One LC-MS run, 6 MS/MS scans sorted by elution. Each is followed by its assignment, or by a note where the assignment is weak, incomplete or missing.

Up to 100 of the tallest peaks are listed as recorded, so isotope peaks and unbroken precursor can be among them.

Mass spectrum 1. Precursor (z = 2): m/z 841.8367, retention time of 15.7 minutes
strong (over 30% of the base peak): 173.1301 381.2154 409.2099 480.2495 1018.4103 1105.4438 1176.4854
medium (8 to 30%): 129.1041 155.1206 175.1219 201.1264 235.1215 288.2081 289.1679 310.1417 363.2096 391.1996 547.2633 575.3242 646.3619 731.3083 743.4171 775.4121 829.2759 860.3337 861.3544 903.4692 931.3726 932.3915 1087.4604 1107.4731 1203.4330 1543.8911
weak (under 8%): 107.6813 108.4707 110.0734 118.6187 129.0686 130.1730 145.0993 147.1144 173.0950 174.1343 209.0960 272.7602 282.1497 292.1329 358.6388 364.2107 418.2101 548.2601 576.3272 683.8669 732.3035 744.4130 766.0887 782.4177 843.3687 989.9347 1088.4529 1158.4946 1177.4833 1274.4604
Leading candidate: [Gln->pyro-Glu]-QPTVASSAES[Phospho]DEENR
Confidence: 99%
Peak labels:
y10-H3PO4 1105.44
a4 381.22
b4 409.21
y11-H3PO4 1176.49
y9-H3PO4 1018.41
int(TV-CO) 173.13
b5 480.25
y8-H3PO4 931.37
b3 310.14
b4-H2O 391.20
y7-H3PO4 860.33
y6-H3PO4 731.31
y2 289.17
y1 175.12
y10 1203.43
y6 829.28
int(TV) 201.13
b2 209.10
y11 1274.46
a3 282.15
y3 418.21
b3-H2O 292.13
y11-H3PO4 M+1 1177.48
int(TV-CO) M+1 174.13

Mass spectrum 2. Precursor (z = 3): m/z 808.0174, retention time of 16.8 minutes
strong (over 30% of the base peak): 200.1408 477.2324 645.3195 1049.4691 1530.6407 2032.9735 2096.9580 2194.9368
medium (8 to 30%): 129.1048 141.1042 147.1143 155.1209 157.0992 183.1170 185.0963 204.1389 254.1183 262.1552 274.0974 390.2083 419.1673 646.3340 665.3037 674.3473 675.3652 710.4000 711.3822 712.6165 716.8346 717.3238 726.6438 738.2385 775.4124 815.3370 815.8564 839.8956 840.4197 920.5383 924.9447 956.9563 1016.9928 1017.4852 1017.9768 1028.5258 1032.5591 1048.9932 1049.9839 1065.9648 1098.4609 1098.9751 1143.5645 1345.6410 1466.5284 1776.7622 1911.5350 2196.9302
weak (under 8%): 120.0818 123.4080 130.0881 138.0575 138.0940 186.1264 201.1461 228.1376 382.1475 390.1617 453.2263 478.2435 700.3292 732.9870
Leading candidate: NLPSSM[Oxidation]FVSSDDASRS[Phospho]PASGEGK
Confidence: 70%
Other contenders: NLPSSM[Oxidation]FVSSDDAS[Phospho]RSPASGEGK (prob. 15%)
Peak labels (best match):
a2 200.14
y21 2194.94
y21-H3PO4 2096.96
b10-NH3 1049.47
y15 1530.64
y5 477.23
y7 645.32
y17 1776.76
y21-H3PO4++ 1048.99
y1-H2O 129.10
y2 204.14
y15-H3PO4++ 716.83
y4 390.21
int(PSSM[Oxidation]FV) 665.30
y17-H3PO4++ 839.90
y11-H3PO4 1028.53
y16++ 815.34
y12-H3PO4 1143.56
y1 147.11
int(SM[Oxidation]F) 382.15
y2-H2O 186.13
b2 228.14
y1-NH3 130.09
Imm-F 120.08
a2 M+1 201.15

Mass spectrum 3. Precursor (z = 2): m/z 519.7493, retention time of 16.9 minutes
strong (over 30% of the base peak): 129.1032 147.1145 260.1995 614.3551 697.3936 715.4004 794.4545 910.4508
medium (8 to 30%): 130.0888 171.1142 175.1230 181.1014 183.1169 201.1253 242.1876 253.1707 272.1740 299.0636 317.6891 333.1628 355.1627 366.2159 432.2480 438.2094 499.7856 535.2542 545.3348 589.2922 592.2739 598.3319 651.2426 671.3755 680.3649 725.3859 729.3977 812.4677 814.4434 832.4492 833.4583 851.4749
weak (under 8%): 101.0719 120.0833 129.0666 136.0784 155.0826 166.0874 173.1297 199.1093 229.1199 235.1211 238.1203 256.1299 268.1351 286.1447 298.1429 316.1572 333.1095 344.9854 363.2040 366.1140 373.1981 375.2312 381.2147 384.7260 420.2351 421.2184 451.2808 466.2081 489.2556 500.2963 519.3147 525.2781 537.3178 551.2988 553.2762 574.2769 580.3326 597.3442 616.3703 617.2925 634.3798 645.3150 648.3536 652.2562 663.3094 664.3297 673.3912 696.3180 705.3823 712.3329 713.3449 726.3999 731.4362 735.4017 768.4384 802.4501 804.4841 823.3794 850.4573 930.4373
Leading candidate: AGPTS[Phospho]LGDIK
Confidence: 99%
Peak labels:
y2 260.20
y6-H3PO4 614.36
y7-H3PO4 715.40
y8 910.45
y1 147.11
y1-H2O 129.10
y1-NH3 130.09
int(PTS[Phospho]LGD) 651.24
y4 432.25
y5 545.33
y8-H3PO4 812.47
y2-H2O 242.19
b2 129.07
y6 712.33
int(GPT) 256.13
a2 101.07
int(GPT-H2O) 238.12
y3 375.23
int(LGD) 286.14

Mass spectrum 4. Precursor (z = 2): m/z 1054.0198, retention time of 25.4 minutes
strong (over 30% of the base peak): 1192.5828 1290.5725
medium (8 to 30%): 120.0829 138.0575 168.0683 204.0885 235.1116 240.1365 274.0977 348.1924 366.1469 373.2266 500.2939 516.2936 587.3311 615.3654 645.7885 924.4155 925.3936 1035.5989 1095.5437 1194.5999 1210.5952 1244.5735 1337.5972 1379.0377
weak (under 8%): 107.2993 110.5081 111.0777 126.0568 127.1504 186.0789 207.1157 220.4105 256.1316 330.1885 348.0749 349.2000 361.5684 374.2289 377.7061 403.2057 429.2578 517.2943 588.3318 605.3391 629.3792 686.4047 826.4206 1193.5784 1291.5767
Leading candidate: SFLVASVLPGPDGNVNS[Phospho]PTR
Confidence: 90%
Peak labels:
y12-H3PO4 1192.58
y12 1290.57
b6-H2O 587.33
y3 373.23
b2 235.11
y12++ 645.79
y8 924.42
y11-H3PO4 1095.54
b5-H2O 500.29
Imm-F 120.08
b7-H2O 686.40
a2 207.12
b6 605.34
b4-H2O 429.26
b3-H2O 330.19
y12 M+1 1291.58
y3 M+1 374.23
b6-H2O M+1 588.33
y12-H3PO4 M+1 1193.58

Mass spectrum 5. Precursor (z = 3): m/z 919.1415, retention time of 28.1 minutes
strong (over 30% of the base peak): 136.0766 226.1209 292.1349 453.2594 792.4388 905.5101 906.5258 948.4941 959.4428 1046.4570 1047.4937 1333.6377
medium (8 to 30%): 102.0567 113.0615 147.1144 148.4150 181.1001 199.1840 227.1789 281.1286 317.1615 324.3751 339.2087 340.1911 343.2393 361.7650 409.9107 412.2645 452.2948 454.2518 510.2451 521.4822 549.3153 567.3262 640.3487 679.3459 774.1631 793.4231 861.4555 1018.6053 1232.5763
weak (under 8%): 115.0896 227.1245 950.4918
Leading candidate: ILPQINPELLYQTSVSSQSFS[Phospho]PVK
Confidence: 90%
Peak labels:
y9-H3PO4 948.49
Imm-Y 136.08
y9 1046.46
b8 905.51
int(PQ) 226.12
y8 959.44
y12 1333.64
int(YQ) 292.13
b9 1018.61
int(LPQ) 339.21
y11 1232.58
y3 343.24
a2 199.18
y8-H3PO4 861.46
y4-H3PO4 412.26
int(PEL) 340.19
int(PQINPE) 679.35
b4 452.29
y4 510.25
Imm-E 102.06
y1 147.11
b2 227.18
int(PQ) M+1 227.12

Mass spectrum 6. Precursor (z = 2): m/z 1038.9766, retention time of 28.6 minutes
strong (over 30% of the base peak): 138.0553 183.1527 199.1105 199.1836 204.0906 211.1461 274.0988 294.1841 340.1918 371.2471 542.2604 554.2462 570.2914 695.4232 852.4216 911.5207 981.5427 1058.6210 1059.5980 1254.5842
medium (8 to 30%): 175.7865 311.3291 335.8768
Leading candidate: LPETVEHS[Phospho]APLPS[Phospho]PVSTR
Confidence: 35%
Other contenders: LPETVEHS[Phospho]APLPSPVS[Phospho]TR (prob. 15%); anything else (prob. 50%)
Peak labels (best match):
b11 1254.58
b16-H3PO4++ 852.42
b2 211.15
a2 183.15
b3 340.19

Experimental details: Sample organism: Mus musculus. The study asks how T cell receptor, TGF-beta receptor and IL-6 receptor signals combine to shape early kinase signalling during regulatory T cell versus Th17 induction. D10.G4.1 mouse CD4+ T cells were left unactivated or stimulated for 10 min with combinations of CD3/CD28 beads, TGF-beta1 and IL-6 (four biological replicates), and phosphopeptides were quantified label-free. Cells lysed in SDS, S-trap digestion with trypsin, C18 desalting, Fe-NTA phosphopeptide enrichment on AssayMAP Bravo; nanoACQUITY C18 100-min gradient, Q Exactive positive mode DDA, PEAKS label-free quantitation. The sample: strain: D10.G4.1 T cell line; material: CD4+ T cells; time: 10 min; medium: RPMI 1640 with 10% fetal bovine serum and IL-2; extract: Fe-NTA phosphopeptide enrichment of tryptic digest. Proteins were proteolysed with trypsin. Source instrument: Q Exactive HF.